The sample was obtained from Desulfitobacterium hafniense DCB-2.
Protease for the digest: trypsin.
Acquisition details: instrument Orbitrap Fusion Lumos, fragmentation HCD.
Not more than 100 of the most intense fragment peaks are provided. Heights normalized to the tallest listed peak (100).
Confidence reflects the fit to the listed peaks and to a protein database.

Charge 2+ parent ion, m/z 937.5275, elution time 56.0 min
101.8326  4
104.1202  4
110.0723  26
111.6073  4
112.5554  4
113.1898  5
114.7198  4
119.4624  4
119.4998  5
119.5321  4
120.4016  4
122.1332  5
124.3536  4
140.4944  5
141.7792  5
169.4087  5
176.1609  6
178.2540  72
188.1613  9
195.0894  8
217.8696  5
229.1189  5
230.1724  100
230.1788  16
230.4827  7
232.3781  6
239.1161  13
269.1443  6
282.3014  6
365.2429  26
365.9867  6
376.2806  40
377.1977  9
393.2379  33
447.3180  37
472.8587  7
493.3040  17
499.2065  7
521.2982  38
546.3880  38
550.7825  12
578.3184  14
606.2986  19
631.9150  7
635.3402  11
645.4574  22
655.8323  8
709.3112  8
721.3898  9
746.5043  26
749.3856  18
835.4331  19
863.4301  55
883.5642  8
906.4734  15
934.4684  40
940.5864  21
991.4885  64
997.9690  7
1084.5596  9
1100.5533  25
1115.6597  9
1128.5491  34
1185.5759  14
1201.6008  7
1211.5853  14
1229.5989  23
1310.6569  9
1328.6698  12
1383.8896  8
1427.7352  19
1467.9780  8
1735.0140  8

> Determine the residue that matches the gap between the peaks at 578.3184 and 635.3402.
The peaks are 57.0218 apart, matching glycine (G) with residue mass 57.0215.

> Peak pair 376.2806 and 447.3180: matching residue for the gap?
Delta = 71.0374; match: alanine (A) (residue mass 71.0371).

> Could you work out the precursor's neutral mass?
1873.040 Da; that is (m/z − 1.00728) times 2.

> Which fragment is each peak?
376.2806 y1; 447.3180 y2; 546.3880 y3; 645.4574 y4; 746.5043 y5; 883.5642 y6; 940.5864 y7; 393.2379 b1; 521.2982 b2; 578.3184 b3; 635.3402 b4; 749.3856 b5; 863.4301 b6; 934.4684 b7; 991.4885 b8; 1128.5491 b9; 1229.5989 b10; 1328.6698 b11; 1427.7352 b12; 1211.5853 b10-18; 606.2986 b10-18^2; 1310.6569 b11-18; 655.8323 b11-18^2; 365.2429 a1; 493.3040 a2; 721.3898 a5; 835.4331 a6; 906.4734 a7; 1100.5533 a9; 1201.6008 a10; 195.0894 int GH; 239.1161 int HT; 110.0723 immonium H; 230.1724 tag ion

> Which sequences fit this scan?
[TMT6plex]-YQGGNNAGHTVVAK[TMT6plex] (99%)